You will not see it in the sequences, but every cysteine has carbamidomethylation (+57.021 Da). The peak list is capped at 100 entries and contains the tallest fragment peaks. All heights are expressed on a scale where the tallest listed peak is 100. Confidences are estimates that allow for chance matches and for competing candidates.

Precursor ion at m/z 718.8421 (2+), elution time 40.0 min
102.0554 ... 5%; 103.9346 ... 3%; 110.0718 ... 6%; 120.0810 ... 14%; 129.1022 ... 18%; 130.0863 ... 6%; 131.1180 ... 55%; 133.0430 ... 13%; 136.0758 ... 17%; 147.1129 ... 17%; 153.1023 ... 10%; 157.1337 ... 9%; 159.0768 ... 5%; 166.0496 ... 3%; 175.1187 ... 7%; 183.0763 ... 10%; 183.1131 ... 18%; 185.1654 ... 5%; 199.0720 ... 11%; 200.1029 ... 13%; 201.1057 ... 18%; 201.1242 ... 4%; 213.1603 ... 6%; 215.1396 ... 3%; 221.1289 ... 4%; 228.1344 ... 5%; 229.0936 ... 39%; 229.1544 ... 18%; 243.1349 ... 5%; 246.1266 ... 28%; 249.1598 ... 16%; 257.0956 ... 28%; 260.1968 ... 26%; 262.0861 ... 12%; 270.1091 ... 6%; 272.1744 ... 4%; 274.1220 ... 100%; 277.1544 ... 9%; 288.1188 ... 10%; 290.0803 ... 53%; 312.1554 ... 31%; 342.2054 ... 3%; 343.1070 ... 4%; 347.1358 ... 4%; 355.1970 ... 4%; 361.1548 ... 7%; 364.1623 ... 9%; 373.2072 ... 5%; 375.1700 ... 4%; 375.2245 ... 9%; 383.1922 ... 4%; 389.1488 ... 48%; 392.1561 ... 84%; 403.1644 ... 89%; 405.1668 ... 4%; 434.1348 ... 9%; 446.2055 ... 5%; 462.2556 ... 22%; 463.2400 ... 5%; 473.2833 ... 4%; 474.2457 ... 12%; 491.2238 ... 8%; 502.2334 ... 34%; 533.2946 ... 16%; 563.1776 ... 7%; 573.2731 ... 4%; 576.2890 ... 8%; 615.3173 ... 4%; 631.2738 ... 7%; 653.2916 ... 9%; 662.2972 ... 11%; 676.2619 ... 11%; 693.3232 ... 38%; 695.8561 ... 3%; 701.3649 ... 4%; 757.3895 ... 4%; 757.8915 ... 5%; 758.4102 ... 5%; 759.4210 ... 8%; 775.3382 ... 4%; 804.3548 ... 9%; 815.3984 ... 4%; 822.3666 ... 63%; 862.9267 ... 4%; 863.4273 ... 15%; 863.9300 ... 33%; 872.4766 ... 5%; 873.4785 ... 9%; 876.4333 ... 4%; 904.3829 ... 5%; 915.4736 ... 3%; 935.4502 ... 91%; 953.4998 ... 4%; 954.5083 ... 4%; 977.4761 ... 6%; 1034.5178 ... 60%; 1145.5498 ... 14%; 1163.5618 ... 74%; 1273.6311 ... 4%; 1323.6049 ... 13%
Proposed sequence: ICEVLECASDLK (0.99)
PTMs: only the fixed ones
Calculated monoisotopic mass: 1435.6687 Da
Matched intensity: 57%
Cleavages seen: 11 of 11
Source protein: Uncharacterized protein (PSYICH_LOCUS1639, A0A9P0CLT3)
Organism: Psylliodes chrysocephalus
Precursor neutral mass: 1435.670 Da
Fragment ions: 147.1129 = y1; 260.1968 = y2; 375.2245 = y3; 462.2556 = y4; 533.2946 = y5; 693.3232 = y6; 822.3666 = y7; 935.4502 = y8; 1034.5178 = y9; 1163.5618 = y10; 662.2972 = y11²⁺; 274.1220 = b2; 403.1644 = b3; 502.2334 = b4; 615.3173 = b5; 904.3829 = b7; 129.1022 = y1-H2O; 130.0863 = y1-NH3; 804.3548 = y7-H2O; 1145.5498 = y10-H2O; 573.2731 = y10-H2O²⁺; 653.2916 = y11-H2O²⁺; 246.1266 = a2; 375.1700 = a3; 159.0768 = int(AS); 185.1654 = int(VL-CO); 213.1603 = int(VL); 215.1396 = int(LE-CO); 243.1349 = int(LE); 262.0861 = int(CE-CO); 290.0803 = int(CE); 342.2054 = int(EVL); 389.1488 = int(CEV); 434.1348 = int(CASD); 102.0554 = imm. E; 133.0430 = imm. C(cam)

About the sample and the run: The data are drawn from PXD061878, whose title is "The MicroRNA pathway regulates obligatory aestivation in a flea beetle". Taxonomy: Psylliodes chrysocephalus. Sample conditions: material: whole body, adult females (pool of 4). Enzyme: trypsin. Instrument: Q Exactive, HCD.